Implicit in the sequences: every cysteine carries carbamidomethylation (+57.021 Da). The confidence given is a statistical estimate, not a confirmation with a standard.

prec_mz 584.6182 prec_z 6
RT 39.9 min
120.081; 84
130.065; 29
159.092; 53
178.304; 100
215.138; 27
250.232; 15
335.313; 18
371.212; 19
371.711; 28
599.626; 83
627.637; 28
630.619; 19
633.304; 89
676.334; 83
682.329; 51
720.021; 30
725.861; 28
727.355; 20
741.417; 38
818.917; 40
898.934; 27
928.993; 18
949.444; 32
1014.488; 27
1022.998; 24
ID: LTVDTDSWLQGEIFTCSVVHEALHNHHTQK, very likely, 90%
Modifications: only the fixed ones; Elemental formula: C153H232N44O49S; Monoisotopic mass: 3501.6736 Da; Precursor error: -2.3 ppm; Intensity explained: 67%; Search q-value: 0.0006; Observed mass: 3501.666 Da
Fragment matches:
- 120.081: immonium F
- 159.092: immonium W
- 215.138: b2
- 599.626: y15+++
- 633.304: y16+++
- 676.334: y11++
- 682.329: y17+++
- 720.021: y18+++
- 725.861: y12++
- 818.917: y14++
- 898.934: y15++
- 949.444: y16++
- 1014.488: y17-NH3++
- 1022.998: y17++

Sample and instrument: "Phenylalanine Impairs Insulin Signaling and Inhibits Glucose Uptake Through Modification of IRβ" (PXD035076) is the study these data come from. Sample origin: Homo sapiens. The study asks whether phenylalanine impairs insulin signalling by modifying the insulin receptor. FLAG-tagged insulin receptor was expressed in HepG2 cells grown without or with methyl-phenylalanine, immunoprecipitated and analysed by LC-MS/MS to detect phenylalanylation of lysine 1057/1079 of the receptor beta chain. The enzyme used for digestion was trypsin. The spectra come from Orbitrap Fusion Lumos, and fragmentation was by HCD.